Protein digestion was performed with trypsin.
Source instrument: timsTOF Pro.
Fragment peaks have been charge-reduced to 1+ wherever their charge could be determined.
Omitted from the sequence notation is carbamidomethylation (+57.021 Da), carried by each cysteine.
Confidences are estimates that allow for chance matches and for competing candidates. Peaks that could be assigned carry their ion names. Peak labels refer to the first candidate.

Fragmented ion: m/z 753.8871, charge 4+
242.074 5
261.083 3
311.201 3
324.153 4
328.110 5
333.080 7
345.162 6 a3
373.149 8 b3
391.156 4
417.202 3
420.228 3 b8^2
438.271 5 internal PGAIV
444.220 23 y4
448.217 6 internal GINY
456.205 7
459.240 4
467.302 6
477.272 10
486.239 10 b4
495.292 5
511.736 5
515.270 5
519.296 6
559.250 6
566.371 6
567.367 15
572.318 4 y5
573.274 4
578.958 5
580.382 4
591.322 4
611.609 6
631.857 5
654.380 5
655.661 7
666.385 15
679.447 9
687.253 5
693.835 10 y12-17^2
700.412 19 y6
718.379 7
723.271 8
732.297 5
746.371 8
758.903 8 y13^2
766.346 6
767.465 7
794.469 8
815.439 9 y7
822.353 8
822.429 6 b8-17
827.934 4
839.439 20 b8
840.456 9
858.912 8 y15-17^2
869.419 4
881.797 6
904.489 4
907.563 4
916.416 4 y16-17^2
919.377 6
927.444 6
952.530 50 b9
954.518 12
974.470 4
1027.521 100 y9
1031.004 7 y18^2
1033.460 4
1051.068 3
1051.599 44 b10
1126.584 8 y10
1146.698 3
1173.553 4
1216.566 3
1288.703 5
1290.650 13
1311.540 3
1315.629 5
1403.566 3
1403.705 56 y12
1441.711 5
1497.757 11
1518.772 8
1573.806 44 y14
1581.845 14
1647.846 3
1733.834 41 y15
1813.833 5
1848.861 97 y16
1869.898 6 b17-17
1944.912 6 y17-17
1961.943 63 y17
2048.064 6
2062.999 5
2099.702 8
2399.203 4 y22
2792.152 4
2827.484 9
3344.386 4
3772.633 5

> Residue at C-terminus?
Arginine (R).

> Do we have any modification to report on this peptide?
Yes. What should be reported: deamidation on N25.

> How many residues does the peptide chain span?
A total of 27 residues.

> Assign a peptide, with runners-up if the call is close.
GEWIKPGAIVIDCGINYVPDDKKPN[+0.9840]GR - fairly high, 90%

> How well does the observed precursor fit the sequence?
The computed m/z is 753.8866; the error is therefore +0.6 ppm.

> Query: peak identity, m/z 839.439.
The ion observed at m/z 839.439 is b8. It represents the first 8 residues (GEWIKPGA), charge 1+.

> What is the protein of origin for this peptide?
C-1-tetrahydrofolate synthase, cytoplasmic (MTHFD1, P11586), residues 224 to 250.

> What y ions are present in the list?
y4, y5, y6, y7, y9, y10, y12, y13, y14, y15, y16, y17, y18 and y22.